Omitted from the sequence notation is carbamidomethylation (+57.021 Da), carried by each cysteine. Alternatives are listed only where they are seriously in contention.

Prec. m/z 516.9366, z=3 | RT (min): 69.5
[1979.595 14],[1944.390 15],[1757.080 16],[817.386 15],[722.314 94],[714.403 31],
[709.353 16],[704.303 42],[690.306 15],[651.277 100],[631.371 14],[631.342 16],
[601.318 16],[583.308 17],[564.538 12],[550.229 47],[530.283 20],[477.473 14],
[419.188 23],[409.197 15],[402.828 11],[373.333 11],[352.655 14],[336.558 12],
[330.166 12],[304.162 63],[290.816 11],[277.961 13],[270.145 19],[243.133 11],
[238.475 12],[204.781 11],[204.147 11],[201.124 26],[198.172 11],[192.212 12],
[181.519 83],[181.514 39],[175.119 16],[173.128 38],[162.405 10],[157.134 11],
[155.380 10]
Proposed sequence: LSSLELALATMDER
How sure: fairly confident
Close rivals: LSSLEALLATMDER, doubtful
Chemical formula: C65H113N17O24S
Calculated mass: 1547.7865 Da
Explained intensity: 59%
Cleavages seen: 9 of 13
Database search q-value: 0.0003
From protein: Uncharacterized protein (CHLRE_03g204241v5, A0A2K3DZP0)
Location: 243-256
Taxon: Chlamydomonas reinhardtii
Identified fragments (first sequence): 175.119 y1; 304.162 y2; 419.188 y3; 550.229 y4; 651.277 y5; 722.314 y6; 201.124 b2; 530.283 b5; 714.403 b7; 704.303 y6-H2O; 352.655 y6-H2O^2; 817.386 y7-H2O; 409.197 y7-H2O^2; 709.353 y13-H2O^2; 270.145 b3-H2O; 173.128 a2; 243.133 int LE; 330.166 int SLE

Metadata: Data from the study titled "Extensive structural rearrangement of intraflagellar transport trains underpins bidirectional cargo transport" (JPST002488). Origin (species): Chlamydomonas reinhardtii. Conditions of this sample: strain: CC-4422 (dhc1b-3, mt+); genotype: dhc1b-3 temperature-sensitive dynein-2 heavy chain mutant; material: cilia; treatment: 34 °C for 10 hours, in situ DSSO cross-linking; medium: Tris-acetate-phosphate (TAP); extract: DSSO cross-linked peptides, size exclusion chromatography fraction; fraction: SEC C4. Digest: trypsin. Instrument = Orbitrap Eclipse.